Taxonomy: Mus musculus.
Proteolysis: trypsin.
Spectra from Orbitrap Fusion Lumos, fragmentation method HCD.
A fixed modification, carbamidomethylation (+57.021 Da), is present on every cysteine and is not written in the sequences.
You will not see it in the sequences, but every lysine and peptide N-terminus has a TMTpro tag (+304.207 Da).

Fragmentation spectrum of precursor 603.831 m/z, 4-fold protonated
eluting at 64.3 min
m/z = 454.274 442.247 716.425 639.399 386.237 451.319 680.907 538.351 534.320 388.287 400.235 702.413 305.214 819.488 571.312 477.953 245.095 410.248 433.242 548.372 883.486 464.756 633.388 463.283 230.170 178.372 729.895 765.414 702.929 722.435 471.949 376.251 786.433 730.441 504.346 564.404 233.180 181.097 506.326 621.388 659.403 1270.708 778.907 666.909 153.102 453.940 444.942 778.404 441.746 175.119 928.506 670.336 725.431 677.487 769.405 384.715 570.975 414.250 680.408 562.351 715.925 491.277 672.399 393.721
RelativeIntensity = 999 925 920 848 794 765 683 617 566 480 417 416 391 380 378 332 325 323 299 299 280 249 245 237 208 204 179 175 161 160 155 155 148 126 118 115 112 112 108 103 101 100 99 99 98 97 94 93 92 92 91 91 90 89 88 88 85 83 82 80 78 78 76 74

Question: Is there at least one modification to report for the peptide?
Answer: Yes, the peptide bears phosphorylation on S5 and oxidation on M11.

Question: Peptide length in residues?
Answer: The peptide has 14 residues.

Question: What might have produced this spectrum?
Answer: ASAVS[Phospho]PEKAPM[Oxidation]TSK
Estimated confidence: 0.99

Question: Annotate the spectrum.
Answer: y1 at 451.319; y2 at 538.351; y3 at 639.399; y4 at 786.433; y4(2+) at 393.721; y5 at 883.486; y5(2+) at 442.247; b1 at 376.251; b2 at 463.283; b3 at 534.320; b4 at 633.388; b8(2+) at 729.895; b9(2+) at 765.414; y3-H2O at 621.388; y4-CH4SO at 722.435; y4-NH3 at 769.405; y4-H2O(2+) at 384.715; y5-CH4SO at 819.488; y5-CH4SO(2+) at 410.248; y5-H2O(2+) at 433.242; b5-H3PO4 at 702.413; b7-H3PO4 at 928.506; b8-H3PO4(2+) at 680.907; b9-H3PO4(2+) at 716.425; a3 at 506.326; internal PM[Oxidation] at 245.095; internal KA at 504.346; internal EK at 562.351; internal PEK at 659.403; internal PEKA at 730.441; cleaved tag at 305.214

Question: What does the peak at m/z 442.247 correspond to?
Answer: m/z 442.247 corresponds to y5(2+), i.e. the last 5 residues (PMTSK), charge 2+.

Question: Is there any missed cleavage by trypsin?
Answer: 1 (after K8).

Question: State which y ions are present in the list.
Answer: y1, y2, y3, y4 and y5.

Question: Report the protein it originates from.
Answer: Treacle protein (Tcof1, O08784), residues 1212 to 1225.